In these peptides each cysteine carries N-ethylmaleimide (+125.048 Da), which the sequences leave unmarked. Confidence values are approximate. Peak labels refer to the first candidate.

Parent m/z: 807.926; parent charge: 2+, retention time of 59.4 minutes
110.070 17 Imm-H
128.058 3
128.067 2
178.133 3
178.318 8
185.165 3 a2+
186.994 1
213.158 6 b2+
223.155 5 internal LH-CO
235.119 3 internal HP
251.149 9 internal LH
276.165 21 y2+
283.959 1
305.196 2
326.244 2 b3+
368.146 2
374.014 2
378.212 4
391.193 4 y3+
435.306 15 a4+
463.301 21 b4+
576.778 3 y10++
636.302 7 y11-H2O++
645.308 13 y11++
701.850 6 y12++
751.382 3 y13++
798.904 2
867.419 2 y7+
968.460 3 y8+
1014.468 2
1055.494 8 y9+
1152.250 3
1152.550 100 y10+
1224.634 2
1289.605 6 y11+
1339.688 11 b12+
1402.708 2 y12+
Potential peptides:
1. LVLHPSTFTLDDTR 99%
Chemical formula: C72H115N19O23
Calculated mass: 1613.8413 Da
Explained intensity: 88%
Backbone bonds with an ion: 9 of 13
Order taken from the database: F8-D11, T13-R14

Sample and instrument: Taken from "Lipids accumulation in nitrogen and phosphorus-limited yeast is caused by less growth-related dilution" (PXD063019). The study covers Yarrowia lipolytica and Rhodotorula toruloides. Sample conditions: strain: IFO0880; material: cells; method: label-free data-dependent acquisition, Orbitrap Fusion Lumos. Enzymatic digestion was performed using trypsin. Fragmentation type: HCD.